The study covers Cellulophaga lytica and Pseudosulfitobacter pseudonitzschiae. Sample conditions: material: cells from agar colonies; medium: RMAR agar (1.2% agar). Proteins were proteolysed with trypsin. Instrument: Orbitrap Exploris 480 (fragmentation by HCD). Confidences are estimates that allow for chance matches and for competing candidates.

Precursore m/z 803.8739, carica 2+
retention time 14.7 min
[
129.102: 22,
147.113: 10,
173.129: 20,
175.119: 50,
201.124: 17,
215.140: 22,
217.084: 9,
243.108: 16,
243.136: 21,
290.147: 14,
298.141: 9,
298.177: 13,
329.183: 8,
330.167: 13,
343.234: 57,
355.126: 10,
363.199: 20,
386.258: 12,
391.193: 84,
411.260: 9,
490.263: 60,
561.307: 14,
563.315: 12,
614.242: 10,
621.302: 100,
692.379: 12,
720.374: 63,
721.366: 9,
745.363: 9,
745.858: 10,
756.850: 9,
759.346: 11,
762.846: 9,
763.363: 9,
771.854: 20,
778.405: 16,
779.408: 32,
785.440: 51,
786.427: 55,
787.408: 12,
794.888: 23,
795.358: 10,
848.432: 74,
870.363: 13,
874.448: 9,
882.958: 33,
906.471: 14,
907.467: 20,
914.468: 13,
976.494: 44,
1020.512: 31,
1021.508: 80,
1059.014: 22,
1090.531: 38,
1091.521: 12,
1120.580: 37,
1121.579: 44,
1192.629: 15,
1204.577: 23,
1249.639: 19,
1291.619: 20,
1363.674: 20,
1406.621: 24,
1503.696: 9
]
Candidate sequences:
1. VTDSNNQQVMVTDR | probable
Modified residues: none; Monoisotopic mass: 1605.7417 Da; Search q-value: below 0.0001; Protein: 3-deoxy-8-phosphooctulonate synthase (Celly_2269, F0RG98); Position in protein: 153-166; Residues whose order the peaks leave open: V1-T2
Identified fragments: a2+ (173.129) | y1+ (175.119) | b2+ (201.124) | internal TD (217.084) | internal NQ (243.108) | y2+ (290.147) | b3-H2O+ (298.141) | y3+ (391.193) | y4+ (490.263) | b6-NH3+ (614.242) | y5+ (621.302) | y6+ (720.374) | precursor-H2O++ (794.888) | precursor-NH3++ (795.358) | y7+ (848.432) | b8-NH3+ (870.363) | y8+ (976.494) | y9+ (1090.531) | y10+ (1204.577) | y11+ (1291.619) | y12+ (1406.621)
Further peaks fit a co-eluting peptide: LENGAVNQSQSLSTR, charge 2, m/z 802.41; its peaks: b2+ (243.136) | y3+ (363.199) | y5+ (563.315) | y7+ (778.405) | y8+ (906.471) | y9+ (1020.512)